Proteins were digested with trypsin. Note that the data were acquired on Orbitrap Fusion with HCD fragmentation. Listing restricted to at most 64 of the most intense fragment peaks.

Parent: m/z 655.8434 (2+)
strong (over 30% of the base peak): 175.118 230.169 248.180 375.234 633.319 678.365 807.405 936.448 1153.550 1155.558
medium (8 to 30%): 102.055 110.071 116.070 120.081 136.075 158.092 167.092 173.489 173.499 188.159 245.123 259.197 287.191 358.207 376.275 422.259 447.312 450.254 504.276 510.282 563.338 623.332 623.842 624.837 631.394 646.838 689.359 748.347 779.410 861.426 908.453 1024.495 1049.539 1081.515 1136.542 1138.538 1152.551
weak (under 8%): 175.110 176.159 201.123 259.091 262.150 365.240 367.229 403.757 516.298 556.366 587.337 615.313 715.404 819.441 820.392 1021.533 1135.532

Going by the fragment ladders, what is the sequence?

Charge 2+ and m/z 655.8434 put the neutral mass of the precursor at 1309.672 Da.

Series: y; read from: C-terminus; start: water plus a proton (19.018):
y1 175.118: +156.100 = R
y2 262.150: +87.032 = S
y3 375.234: +113.084 = L/I
y4 504.276: +129.042 = E
y5 633.319: +129.043 = E
y6 748.347: +115.028 = D
y7 861.426: +113.079 = L/I
y8 1024.495: +163.069 = Y
The whole peptide (MH+) lies 286.18 above the last y ion, matching G with the terminal +229.16

b ions read from the N-terminal end; the starting point is a proton (1.007):
b1 287.191: +286.184 = G with the terminal +229.16
b2 450.254: +163.063 = Y
b3 563.338: +113.084 = L/I
b4 678.365: +115.027 = D
b5 807.405: +129.040 = E
b6 936.448: +129.043 = E
b7 1049.539: +113.091 = L/I
MH+ less water exceeds the last b ion by 243.13, corresponding to possibly R + S

The spectrum matches (tmt)-GYLDEELSR, whose calculated mass is 1309.672 Da. Telling L from I takes more than these masses.

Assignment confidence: 0.99
Peak labels:
immonium E: 102.06
immonium Y: 136.08
y(1)-NH3: 158.09
y(1): 175.12
internal LS: 201.12
cleaved tag: 230.17
y(2)-NH3: 245.12
internal EE: 259.09
a(1): 259.20
y(2): 262.15
b(1): 287.19
y(3)-NH3: 358.21
y(3): 375.23
a(2): 422.26
b(2): 450.25
y(4): 504.28
b(3): 563.34
y(5)-H2O: 615.31
y(5): 633.32
precursor-H2O^2+: 646.84
b(4): 678.37
y(6): 748.35
a(5): 779.41
b(5): 807.41
y(7): 861.43
a(6): 908.45
b(6): 936.45
a(7): 1021.53
y(8): 1024.50
b(7): 1049.54